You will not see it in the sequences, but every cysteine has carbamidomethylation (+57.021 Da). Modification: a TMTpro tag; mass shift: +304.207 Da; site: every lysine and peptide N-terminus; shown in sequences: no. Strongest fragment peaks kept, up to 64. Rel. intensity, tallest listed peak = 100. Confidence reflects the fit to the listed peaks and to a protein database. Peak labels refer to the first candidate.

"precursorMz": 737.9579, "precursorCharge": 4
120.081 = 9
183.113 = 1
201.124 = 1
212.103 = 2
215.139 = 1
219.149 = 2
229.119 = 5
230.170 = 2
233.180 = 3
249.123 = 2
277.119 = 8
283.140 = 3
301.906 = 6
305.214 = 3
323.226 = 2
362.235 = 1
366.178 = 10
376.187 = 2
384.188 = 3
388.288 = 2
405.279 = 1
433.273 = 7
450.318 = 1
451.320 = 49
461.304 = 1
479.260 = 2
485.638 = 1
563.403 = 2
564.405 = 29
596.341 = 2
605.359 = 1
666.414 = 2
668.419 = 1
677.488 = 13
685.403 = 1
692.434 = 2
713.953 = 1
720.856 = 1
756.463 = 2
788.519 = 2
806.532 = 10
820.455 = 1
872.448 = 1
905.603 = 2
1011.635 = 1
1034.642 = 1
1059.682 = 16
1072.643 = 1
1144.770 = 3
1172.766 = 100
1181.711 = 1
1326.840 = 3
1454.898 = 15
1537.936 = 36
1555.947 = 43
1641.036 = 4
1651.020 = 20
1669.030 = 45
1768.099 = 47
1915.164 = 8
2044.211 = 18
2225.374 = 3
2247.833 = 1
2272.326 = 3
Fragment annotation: 451.320 y1 +K, 564.405 y2 +L, 677.488 y3 +L, 806.532 y4 +E, 905.603 y5 +V, 1034.642 y6 +E, 1181.711 y7 +F, 362.235 b1 +G, 433.273 b2 +A, 1059.682 b5 +PPK, 1172.766 b6 +I, 1326.840 b8 +PG, 692.434 b9++ +G, 1454.898 b10 +A, 1555.947 b11 +T, 1669.030 b12 +L, 1768.099 b13 +V, 1915.164 b14 +F, 2044.211 b15 +E, 2272.326 b17 +VE, 788.519 y4-H2O, 1537.936 b11-H2O, 1651.020 b12-H2O, 405.279 a2, 1144.770 a6, 1641.036 a12, 201.124 internal EV-CO, 212.103 internal PGG, 215.139 internal TL, 229.119 internal EV, 249.123 internal FE-CO, 277.119 internal FE, 283.140 internal PGGA, 376.187 internal VFE, 384.188 internal PGGAT, 120.081 Imm-F, 305.214 intact tag
Match: GAPPKIPGGATLVFEVELLK - 0.99
Mods: only the fixed ones
Chemical formula: C120[13C]21H233N25[15N]6O35
Intensity explained: 90%
Cleavages seen: 16 of 19
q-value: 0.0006
Measured neutral mass: 2947.802 Da
Residues the ladder does not order: P3-K5, P7-G8

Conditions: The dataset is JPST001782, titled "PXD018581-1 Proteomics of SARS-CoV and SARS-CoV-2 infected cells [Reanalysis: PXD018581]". Proteins were proteolysed with trypsin. The experiment used Q Exactive HF-X as its mass spectrometer.